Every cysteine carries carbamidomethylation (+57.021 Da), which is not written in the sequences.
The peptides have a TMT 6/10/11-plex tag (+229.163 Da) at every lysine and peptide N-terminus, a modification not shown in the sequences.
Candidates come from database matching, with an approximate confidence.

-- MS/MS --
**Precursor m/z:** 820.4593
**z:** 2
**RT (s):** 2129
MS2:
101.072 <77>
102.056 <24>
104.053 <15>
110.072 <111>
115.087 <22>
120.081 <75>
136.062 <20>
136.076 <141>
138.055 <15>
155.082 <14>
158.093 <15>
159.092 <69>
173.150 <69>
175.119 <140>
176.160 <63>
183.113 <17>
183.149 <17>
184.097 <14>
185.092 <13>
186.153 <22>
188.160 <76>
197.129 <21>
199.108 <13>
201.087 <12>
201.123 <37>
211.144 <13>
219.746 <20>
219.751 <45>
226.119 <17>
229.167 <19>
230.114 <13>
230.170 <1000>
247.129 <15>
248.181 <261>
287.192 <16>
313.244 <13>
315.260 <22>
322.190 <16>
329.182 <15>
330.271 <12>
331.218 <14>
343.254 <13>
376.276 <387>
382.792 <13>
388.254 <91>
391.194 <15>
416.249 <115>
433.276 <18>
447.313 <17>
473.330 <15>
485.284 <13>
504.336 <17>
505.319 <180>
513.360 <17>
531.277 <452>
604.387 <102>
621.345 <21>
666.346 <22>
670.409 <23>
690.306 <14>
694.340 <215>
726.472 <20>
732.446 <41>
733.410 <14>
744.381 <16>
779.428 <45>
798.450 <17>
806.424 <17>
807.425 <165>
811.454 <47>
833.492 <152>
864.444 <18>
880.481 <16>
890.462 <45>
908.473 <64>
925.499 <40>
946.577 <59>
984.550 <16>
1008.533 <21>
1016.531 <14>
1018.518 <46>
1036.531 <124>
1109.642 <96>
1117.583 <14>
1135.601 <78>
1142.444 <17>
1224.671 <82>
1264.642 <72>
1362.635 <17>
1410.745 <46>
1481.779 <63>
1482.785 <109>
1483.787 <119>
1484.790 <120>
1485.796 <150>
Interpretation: WDYLTQVEK (0.99)
Chemical formula: C71[13C]8H120N14[15N]2O21; Mass error: +1.1 ppm; Backbone bonds with an ion: 8 of 8; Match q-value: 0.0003; Neutral mass: 1638.904 Da; Residues the ladder does not order: none
Annotation:
101.072	Imm-Q
102.056	Imm-E
136.076	Imm-Y
159.092	Imm-W
230.114	internal TQ
230.170	cleaved tag
329.182	internal TQV
376.276	y1+
388.254	a1+
416.249	b1+
505.319	y2+
531.277	b2+
604.387	y3+
666.346	a3+
694.340	b3+
732.446	y4+
779.428	a4+
807.425	b4+
811.454	precursor-H2O++
833.492	y5+
880.481	a5+
890.462	b5-H2O+
908.473	b5+
946.577	y6+
1008.533	a6+
1018.518	b6-H2O+
1036.531	b6+
1109.642	y7+
1117.583	b7-H2O+
1135.601	b7+
1224.671	y8+
1264.642	b8+

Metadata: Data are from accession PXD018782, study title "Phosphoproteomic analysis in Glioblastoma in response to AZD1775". organism=Homo sapiens. Peptides were produced with trypsin as the protease. Fragmentation method: HCD.